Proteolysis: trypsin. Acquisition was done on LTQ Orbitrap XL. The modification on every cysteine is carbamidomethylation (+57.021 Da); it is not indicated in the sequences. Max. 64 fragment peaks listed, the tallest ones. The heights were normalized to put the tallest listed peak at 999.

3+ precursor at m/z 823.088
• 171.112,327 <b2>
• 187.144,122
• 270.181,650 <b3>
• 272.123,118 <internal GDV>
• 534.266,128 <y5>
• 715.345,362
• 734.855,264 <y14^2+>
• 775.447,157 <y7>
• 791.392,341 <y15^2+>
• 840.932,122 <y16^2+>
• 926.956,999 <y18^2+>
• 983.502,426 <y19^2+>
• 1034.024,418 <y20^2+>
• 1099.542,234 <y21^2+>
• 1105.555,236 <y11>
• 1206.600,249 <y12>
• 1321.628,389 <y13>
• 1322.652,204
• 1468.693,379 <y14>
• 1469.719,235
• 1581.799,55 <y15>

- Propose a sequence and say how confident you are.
  GLVMTLGDVLFDTGSADLKNSASR (0.99)